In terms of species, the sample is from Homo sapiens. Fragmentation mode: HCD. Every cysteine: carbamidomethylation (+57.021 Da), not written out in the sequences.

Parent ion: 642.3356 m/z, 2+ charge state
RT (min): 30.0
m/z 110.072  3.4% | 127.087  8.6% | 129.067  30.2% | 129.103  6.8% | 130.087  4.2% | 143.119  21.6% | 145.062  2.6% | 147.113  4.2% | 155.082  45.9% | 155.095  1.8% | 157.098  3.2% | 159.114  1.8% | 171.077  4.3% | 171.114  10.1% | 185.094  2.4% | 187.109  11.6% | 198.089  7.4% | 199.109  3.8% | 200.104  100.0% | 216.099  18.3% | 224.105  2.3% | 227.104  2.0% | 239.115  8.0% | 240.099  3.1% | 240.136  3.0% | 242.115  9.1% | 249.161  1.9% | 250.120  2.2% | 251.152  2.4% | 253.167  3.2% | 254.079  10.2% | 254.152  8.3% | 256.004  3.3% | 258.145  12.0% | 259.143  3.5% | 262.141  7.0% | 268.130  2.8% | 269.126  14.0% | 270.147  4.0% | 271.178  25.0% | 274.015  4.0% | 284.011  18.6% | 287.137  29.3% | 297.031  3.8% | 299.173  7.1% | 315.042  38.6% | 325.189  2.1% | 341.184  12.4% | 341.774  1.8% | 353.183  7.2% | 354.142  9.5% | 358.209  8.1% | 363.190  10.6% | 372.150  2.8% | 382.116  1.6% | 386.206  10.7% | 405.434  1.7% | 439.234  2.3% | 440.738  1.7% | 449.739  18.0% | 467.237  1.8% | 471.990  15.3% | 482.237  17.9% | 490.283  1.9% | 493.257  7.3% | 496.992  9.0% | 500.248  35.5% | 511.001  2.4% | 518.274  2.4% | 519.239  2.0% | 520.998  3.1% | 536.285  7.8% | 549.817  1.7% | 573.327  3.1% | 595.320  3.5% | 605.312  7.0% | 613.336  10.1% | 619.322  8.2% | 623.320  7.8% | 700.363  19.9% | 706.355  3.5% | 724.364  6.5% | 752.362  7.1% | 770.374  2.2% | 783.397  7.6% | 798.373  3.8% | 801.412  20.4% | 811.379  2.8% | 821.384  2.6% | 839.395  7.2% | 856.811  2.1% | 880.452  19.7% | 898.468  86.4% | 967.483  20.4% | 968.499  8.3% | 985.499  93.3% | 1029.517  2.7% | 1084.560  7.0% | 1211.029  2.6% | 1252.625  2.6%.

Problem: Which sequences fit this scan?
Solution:
  GAAVSPTSIHTDK (very strong, 99%)

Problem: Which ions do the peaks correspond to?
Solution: 110.072 = immonium H, 129.067 = b_2+, 129.103 = y_1-H2O+, 130.087 = y_1-NH3+, 143.119 = internal AV-CO, 147.113 = y_1+, 157.098 = internal SP-CO, 159.114 = internal VS-CO, 171.114 = internal AV, 185.094 = internal SP, 187.109 = internal VS, 199.109 = internal PT, 200.104 = b_3+, 239.115 = internal HT, 240.136 = internal AVS-H2O, 251.152 = internal IH, 258.145 = internal AVS, 262.141 = y_2+, 271.178 = a_4+, 299.173 = b_4+, 354.142 = internal HTD, 358.209 = a_5+, 363.190 = y_3+, 386.206 = b_5+, 439.234 = internal TSIH, 449.739 = y_8++, 482.237 = y_4-H2O+, 493.257 = y_9++, 500.248 = y_4+, 536.285 = internal PTSIH, 595.320 = y_5-H2O+, 605.312 = y_12-NH3++, 613.336 = y_5+, 700.363 = y_6+, 783.397 = y_7-H2O+, 801.412 = y_7+, 880.452 = y_8-H2O+, 898.468 = y_8+, 967.483 = y_9-H2O+, 985.499 = y_9+, 1084.560 = y_10+

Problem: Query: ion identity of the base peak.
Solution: m/z 200.104 is due to b_3+, that is, the first 3 residues (GAA), charge 1+.

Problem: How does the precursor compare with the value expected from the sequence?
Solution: A theoretical m/z of 642.3331 puts the error at +3.8 ppm.